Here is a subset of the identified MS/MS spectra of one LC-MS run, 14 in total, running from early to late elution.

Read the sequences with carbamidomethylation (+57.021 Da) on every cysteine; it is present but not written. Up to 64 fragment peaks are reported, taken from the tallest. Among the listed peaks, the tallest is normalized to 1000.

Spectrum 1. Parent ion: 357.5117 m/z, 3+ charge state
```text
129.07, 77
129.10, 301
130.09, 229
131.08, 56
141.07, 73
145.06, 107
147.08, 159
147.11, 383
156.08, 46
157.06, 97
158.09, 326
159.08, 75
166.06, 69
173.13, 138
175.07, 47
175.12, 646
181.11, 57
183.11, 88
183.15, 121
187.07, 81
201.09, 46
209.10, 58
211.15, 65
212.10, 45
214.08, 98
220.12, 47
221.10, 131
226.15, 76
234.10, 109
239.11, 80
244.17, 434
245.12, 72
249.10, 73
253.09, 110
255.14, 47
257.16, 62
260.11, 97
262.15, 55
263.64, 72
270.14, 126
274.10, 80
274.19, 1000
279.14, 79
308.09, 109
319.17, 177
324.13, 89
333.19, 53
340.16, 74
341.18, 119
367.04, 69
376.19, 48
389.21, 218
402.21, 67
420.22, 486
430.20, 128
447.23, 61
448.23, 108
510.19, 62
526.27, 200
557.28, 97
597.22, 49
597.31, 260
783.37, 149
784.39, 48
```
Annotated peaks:
158.09	y1-NH3
173.13	a2
175.12	y1
183.11	b2-H2O
257.16	y2-NH3
263.64	y4 2+
274.10	int(SGE)
274.19	y2
324.13	int(AHD)
389.21	y3
526.27	y4
597.31	y5
783.37	y7
Plausible peptides:
- LSSGEAHDVR (near certain)
Molecular formula: C43H71N15O17; Residues whose order the peaks leave open: L1-S3, G4-E5

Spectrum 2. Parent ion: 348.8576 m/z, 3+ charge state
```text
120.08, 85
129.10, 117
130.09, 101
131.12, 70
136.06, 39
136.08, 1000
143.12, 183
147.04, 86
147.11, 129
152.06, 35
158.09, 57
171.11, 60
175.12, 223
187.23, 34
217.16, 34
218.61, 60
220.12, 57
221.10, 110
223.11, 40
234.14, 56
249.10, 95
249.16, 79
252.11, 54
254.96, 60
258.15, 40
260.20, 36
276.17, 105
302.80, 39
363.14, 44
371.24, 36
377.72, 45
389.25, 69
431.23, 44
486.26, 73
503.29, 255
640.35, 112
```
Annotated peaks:
136.08	Y immonium
158.09	y1-NH3
175.12	y1
249.16	a2
252.11	int(HN)
276.17	y2
371.24	y3-H2O
389.25	y3
486.26	y4-NH3
503.29	y4
640.35	y5
Plausible peptides:
- YLQHNITR (near certain)
Molecular formula: C46H73N15O13; Residues whose order the peaks leave open: Y1-Q3

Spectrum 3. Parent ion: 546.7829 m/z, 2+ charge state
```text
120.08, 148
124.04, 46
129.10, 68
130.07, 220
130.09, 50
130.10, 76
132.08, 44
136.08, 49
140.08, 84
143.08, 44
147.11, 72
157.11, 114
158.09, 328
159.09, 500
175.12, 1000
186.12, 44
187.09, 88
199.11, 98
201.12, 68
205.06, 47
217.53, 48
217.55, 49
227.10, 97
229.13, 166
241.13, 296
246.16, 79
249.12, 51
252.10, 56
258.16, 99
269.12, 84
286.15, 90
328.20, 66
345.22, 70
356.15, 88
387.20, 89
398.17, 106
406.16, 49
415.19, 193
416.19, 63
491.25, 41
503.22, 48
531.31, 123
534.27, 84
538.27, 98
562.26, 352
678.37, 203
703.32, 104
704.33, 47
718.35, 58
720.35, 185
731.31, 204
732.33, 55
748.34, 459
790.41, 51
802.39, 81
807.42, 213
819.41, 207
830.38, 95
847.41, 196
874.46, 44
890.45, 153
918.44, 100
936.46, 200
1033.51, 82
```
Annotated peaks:
120.08	F immonium
157.11	y1-H2O
158.09	y1-NH3
159.09	W immonium
175.12	y1
229.13	y2-NH3
246.16	y2
258.16	a2
269.12	b2-NH3
286.15	b2
328.20	y3-NH3
345.22	y3
387.20	a3
398.17	b3-NH3
406.16	int(EEF)
415.19	b3
531.31	y4
534.27	a4
538.27	precursor-NH3 2+
562.26	b4
678.37	y5
720.35	a5
731.31	b5-NH3
748.34	b5
807.42	y6
819.41	a6
830.38	b6-NH3
847.41	b6
890.45	a7
918.44	b7
936.46	y7
Plausible peptides:
- REEFWVAR (near certain)
Molecular formula: C50H73N15O13; Residues whose order the peaks leave open: none

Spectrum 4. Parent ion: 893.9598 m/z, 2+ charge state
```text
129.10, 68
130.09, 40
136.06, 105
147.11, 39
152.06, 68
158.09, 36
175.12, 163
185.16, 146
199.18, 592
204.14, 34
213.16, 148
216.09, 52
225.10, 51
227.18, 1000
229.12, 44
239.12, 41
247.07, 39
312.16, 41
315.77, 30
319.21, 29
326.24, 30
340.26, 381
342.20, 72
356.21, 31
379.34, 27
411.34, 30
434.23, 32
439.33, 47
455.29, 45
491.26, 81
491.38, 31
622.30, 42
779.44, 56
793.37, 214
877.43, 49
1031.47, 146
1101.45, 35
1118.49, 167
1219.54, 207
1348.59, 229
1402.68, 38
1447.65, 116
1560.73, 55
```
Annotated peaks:
158.09	y1-NH3
175.12	y1
185.16	int(LV-CO)
199.18	a2
213.16	int(LV)
225.10	int(SH)
227.18	b2
229.12	int(VE)
326.24	int(ILV)
340.26	b3
342.20	int(LVE)
434.23	y4
439.33	b4
491.26	y5
622.30	y6
793.37	y8
1031.47	y10
1101.45	y11-NH3
1118.49	y11
1219.54	y12
1348.59	y13
1447.65	y14
1560.73	y15
Plausible peptides:
- IILVETSHTGNMGSTAR (near certain)
Molecular formula: C74H127N23O26S; Residues whose order the peaks leave open: H8-T9, G10-N11, S14-A16

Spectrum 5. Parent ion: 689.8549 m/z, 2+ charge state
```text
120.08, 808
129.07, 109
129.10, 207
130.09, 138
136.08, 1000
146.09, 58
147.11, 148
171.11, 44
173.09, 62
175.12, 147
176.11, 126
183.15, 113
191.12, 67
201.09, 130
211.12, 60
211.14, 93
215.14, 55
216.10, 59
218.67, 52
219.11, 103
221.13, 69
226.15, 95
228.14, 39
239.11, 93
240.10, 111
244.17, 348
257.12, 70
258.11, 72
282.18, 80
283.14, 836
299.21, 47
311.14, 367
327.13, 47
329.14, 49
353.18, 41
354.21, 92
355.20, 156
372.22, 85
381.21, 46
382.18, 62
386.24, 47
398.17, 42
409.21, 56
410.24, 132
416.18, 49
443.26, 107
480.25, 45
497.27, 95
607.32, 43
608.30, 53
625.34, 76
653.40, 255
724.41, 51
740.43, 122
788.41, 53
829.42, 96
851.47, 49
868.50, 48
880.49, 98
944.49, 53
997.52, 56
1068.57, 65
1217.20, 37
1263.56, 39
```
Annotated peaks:
120.08	F immonium
129.10	y1-H2O
130.09	y1-NH3
136.08	Y immonium
147.11	y1
173.09	int(AE-CO)
183.15	int(PI-CO)
191.12	int(FA-CO)
201.09	int(AE)
211.14	int(PI)
216.10	int(QS)
219.11	int(FA)
226.15	y2-H2O
240.10	int(EQ-H2O)
244.17	y2
258.11	int(EQ)
282.18	int(PIA)
283.14	a2
311.14	b2
329.14	int(AEQ)
354.21	y3-H2O
355.20	y3-NH3
372.22	y3
382.18	b3
410.24	int(PIAQ)
416.18	int(AEQS)
443.26	y4
653.40	y6
740.43	y7
851.47	y8-NH3
997.52	y9
1068.57	y10
Plausible peptides:
- YFAEQSPIAQPK (near certain)
Molecular formula: C64H95N15O19; Residues whose order the peaks leave open: Y1-F2, E4-Q5, P7-I8

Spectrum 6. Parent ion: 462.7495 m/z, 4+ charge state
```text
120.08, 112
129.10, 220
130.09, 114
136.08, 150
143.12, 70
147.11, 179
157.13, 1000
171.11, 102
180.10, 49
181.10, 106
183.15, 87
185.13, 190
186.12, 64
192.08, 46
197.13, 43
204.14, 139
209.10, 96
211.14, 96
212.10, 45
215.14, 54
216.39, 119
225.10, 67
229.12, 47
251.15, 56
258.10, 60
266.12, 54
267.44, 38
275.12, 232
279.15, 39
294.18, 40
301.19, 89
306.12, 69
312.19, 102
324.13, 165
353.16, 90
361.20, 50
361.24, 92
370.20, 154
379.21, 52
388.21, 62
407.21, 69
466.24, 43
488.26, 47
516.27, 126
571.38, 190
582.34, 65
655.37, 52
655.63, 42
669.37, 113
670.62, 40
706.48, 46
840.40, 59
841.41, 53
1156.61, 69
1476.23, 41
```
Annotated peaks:
129.10	y1-H2O
130.09	y1-NH3
136.08	Y immonium
147.11	y1
157.13	a2
185.13	b2
186.12	y2-H2O
204.14	y2
324.13	int(DAH)
353.16	int(SHQ)
379.21	int(HQI)
466.24	int(ISHQ)
582.34	y5
669.37	y6
1156.61	y10
Plausible peptides:
- AIAIDAHPNYISHQIGK (very likely)
Molecular formula: C83H130N24O24; Residues whose order the peaks leave open: A1-I2, A3-H7, P8-I11, H13-I15
Probable second peptide in the scan: HHLQPTVPITLK (3+), giving b2 275.12, y3 361.24, b3 388.21, b4 516.27, y5 571.38

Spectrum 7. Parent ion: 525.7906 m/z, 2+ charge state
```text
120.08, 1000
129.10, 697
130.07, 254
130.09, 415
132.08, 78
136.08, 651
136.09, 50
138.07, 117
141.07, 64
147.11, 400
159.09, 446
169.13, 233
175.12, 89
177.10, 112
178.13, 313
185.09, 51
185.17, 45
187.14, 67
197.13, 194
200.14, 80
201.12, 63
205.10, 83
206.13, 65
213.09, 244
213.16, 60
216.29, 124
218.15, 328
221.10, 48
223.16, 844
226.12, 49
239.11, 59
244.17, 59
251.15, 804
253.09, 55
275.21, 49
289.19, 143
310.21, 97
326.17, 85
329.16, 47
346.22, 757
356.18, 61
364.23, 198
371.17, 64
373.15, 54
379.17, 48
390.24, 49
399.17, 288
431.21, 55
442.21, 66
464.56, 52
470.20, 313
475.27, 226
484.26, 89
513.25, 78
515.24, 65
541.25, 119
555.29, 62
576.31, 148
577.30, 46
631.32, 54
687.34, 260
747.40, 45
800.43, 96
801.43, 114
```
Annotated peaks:
129.10	y1-H2O
130.09	y1-NH3
147.11	y1
159.09	W immonium
185.09	int(PD-CO)
200.14	y2-H2O
201.12	y2-NH3
213.09	int(PD)
218.15	y2
223.16	a2
251.15	b2
289.19	y3
326.17	int(LPD)
329.16	int(WAA)
346.22	b3-H2O
364.23	b3
373.15	int(DWA)
399.17	int(PDW)
470.20	int(PDWA)
475.27	y4
576.31	b5
687.34	y6
800.43	y7
Plausible peptides:
- HLLPDWAAK (near certain)
Molecular formula: C50H75N13O12; Residues whose order the peaks leave open: H1-L2, P4-D5

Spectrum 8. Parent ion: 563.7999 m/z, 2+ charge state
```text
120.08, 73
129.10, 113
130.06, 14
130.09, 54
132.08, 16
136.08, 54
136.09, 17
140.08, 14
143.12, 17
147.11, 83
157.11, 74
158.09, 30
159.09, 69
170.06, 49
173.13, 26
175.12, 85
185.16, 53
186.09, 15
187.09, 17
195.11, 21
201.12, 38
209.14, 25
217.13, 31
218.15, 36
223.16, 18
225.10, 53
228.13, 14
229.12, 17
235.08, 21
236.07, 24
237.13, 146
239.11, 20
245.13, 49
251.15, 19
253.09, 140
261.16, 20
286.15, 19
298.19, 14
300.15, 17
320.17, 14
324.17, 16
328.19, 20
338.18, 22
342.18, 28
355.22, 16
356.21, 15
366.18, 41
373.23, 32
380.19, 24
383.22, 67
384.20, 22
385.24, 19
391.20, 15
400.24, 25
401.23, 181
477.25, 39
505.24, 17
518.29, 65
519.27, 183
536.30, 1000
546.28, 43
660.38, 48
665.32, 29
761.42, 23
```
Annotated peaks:
129.10	y1-H2O
130.09	y1-NH3
147.11	y1
201.12	y2-NH3
218.15	y2
225.10	a2
235.08	b2-H2O
253.09	b2
338.18	a3
366.18	b3
665.32	b6
761.42	y7
Plausible peptides:
- DHIEGLLMAK (very likely)
Molecular formula: C49H83N13O15S; Residues whose order the peaks leave open: D1-H2, E4-L6, L7-M8

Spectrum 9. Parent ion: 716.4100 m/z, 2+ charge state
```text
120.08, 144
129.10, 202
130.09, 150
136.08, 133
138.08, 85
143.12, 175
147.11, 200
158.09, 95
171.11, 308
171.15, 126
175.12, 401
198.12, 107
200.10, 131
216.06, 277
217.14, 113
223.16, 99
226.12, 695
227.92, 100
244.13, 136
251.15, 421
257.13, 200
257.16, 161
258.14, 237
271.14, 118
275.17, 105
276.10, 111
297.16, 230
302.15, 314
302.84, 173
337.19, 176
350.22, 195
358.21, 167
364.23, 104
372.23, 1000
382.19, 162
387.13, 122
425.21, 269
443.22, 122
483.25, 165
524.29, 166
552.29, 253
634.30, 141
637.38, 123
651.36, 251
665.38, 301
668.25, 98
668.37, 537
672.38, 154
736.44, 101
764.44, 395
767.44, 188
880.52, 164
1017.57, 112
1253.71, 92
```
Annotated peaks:
129.10	y1-H2O
130.09	y1-NH3
143.12	a2
147.11	y1
171.11	b2
198.12	int(QP-CO)
200.10	int(AQ)
223.16	int(IH-CO)
226.12	int(QP)
251.15	int(IH)
257.16	y2-H2O
258.14	y2-NH3
275.17	y2
297.16	int(PAQ)
302.15	b3
350.22	int(HLV)
358.21	int(IMI)
364.23	int(IHL)
372.23	y3
382.19	int(MIH)
425.21	int(AQPQ)
483.25	y4-NH3
552.29	b5
637.38	a6
665.38	b6
668.37	y6
764.44	b7
767.44	y7
880.52	y8
Plausible peptides:
- GIMIHLVPAQPQK (near certain)
Molecular formula: C65H110N18O16S; Residues whose order the peaks leave open: G1-I2, I4-H5, P8-Q10

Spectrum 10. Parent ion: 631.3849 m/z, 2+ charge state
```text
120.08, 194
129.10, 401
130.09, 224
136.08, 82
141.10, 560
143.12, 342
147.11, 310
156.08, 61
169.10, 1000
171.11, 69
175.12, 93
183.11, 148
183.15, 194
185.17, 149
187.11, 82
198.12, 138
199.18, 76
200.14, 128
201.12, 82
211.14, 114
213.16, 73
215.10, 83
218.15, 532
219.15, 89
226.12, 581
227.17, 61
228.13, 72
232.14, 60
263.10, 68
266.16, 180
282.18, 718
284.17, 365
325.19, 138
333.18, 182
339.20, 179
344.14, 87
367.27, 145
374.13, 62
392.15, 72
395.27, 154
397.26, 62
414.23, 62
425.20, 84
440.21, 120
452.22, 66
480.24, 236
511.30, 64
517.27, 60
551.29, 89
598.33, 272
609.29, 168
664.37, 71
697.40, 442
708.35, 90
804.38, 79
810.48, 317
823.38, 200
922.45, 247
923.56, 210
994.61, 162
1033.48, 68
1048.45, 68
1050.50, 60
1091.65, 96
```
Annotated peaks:
129.10	y1-H2O
130.09	y1-NH3
143.12	a2
147.11	y1
171.11	b2
266.16	y2-H2O
282.18	int(IPA)
284.17	y2
339.20	b4
395.27	int(IPAL)
397.26	y3
414.23	int(IVSN)
452.22	int(SNLH)
511.30	y4
598.33	y5
697.40	y6
810.48	y7
923.56	y8
994.61	y9
1091.65	y10
Plausible peptides:
- GIPALIVSNLHK (near certain)
Molecular formula: C58H100N16O15; Residues whose order the peaks leave open: G1-I2
Probable second peptide in the scan: LPQVDVEFDAK (2+), giving b2 211.14, y2 218.15, y3 333.18, y4 480.24, y5 609.29, y6 708.35, y7 823.38, y8 922.45

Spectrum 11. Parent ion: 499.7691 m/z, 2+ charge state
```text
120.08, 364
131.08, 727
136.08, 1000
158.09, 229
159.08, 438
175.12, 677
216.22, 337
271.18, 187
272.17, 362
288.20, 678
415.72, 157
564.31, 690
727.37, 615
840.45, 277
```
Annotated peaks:
120.08	F immonium
131.08	a2
136.08	Y immonium
158.09	y1-NH3
159.08	b2
175.12	y1
271.18	y2-NH3
288.20	y2
564.31	y4
727.37	y5
840.45	y6
Plausible peptides:
- SALYFEIR (near certain)
Molecular formula: C47H71N11O13; Residues whose order the peaks leave open: S1-A2, F5-E6

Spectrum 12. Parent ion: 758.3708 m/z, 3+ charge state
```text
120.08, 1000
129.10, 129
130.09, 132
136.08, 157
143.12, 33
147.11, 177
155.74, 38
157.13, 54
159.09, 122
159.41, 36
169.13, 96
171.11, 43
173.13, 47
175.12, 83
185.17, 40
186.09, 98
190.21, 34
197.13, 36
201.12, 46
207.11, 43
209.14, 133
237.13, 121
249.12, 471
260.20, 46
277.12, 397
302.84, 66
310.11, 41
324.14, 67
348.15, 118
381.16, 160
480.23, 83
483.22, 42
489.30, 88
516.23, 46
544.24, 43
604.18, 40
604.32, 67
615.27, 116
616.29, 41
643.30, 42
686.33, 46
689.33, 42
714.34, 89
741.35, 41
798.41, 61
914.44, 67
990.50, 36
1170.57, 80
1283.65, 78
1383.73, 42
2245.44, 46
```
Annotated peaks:
120.08	F immonium
129.10	y1-H2O
130.09	y1-NH3
136.08	Y immonium
143.12	int(GI-CO)
147.11	y1
159.09	W immonium
171.11	int(GI)
201.12	y4-NH3 2+
209.14	int(HV-CO)
237.13	int(HV)
249.12	a2
260.20	y2
277.12	b2
310.11	int(DGH)
324.14	int(WH)
348.15	b3
381.16	int(GWH)
480.23	int(GWHV)
489.30	y5
604.32	y6
798.41	y8
990.50	y19-NH3 2+
1170.57	y12
1283.65	y13
Plausible peptides:
- FEAYGWHVISGIDGHDAASIK (very likely)
Molecular formula: C104H149N27O31; Residues whose order the peaks leave open: F1-E2, Y4-V8, S10-D13, G14-H15, A17-S19

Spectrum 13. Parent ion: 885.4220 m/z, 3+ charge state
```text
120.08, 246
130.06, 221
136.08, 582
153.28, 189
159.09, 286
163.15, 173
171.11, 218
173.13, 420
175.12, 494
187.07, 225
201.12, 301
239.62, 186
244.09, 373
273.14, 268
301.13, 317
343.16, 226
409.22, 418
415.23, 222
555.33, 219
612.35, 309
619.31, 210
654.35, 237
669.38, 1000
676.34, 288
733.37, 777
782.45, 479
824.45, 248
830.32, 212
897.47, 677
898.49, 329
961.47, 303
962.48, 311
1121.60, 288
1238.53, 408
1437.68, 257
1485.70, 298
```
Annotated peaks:
173.13	a2
175.12	y1
201.12	b2
343.16	int(VEN)
409.22	b4
555.33	y5-CH4SO
619.31	y5
676.34	y6
733.37	y7
782.45	y8-CH4SO
961.47	y9
962.48	y9 13C
1238.53	b12
Plausible peptides:
- TVAHPDCSLADAVENIDIGGPTM[Oxidation]VR (very likely)
Molecular formula: C110H180N32O40S2; Residues whose order the peaks leave open: T1-V2, A3-H4, P5-A12, V13-I16, D17-I18, P21-V24

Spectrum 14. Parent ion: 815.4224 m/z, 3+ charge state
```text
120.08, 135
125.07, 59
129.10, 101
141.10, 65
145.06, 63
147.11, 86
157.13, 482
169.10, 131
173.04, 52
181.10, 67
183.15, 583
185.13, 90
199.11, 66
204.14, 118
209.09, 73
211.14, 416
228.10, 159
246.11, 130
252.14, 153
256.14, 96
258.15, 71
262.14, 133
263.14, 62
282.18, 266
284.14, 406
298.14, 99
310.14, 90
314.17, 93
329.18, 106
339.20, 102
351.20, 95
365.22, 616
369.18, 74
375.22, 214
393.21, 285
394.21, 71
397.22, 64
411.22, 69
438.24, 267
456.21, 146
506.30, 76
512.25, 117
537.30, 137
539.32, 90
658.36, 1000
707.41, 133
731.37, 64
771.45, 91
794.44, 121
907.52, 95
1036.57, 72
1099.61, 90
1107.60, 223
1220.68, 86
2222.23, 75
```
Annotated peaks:
120.08	F immonium
129.10	y1-H2O
145.06	b2
147.11	y1
228.10	b3-H2O
246.11	b3
258.15	int(GSL)
262.14	y2
282.18	int(PLA)
329.18	int(LAGS)
339.20	int(PLAG)
375.22	y3
397.22	int(IPW)
456.21	int(PTEQ)
512.25	int(PWID)
539.32	int(PLAGSL)
658.36	y5
771.45	y6
1099.61	y10
Plausible peptides:
- SGTMPTEQFGVPLAGSLIPWIDK (very likely)
Molecular formula: C112H174N26O33S; Residues whose order the peaks leave open: S1-G2, M4-L13, A14-L17, P19-W20
Probable second peptide in the scan: EPAILAEISGIVSFGK (2+), giving y2 204.14, b3 298.14, y3 351.20, b4 411.22, y4 438.24, y5 537.30, y7 707.41, y8 794.44, y9 907.52, y10 1036.57, y12 1220.68

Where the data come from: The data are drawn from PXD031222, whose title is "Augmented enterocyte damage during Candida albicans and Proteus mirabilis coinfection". Species listed for the study: Candida albicans and Proteus mirabilis HI4320. Recorded for this sample: strain: HI4320; medium: KBM cell culture medium; treatment: none (unconditioned medium); time: 5 h. The peptides come from proteins digested with trypsin. Instrument = Q Exactive HF.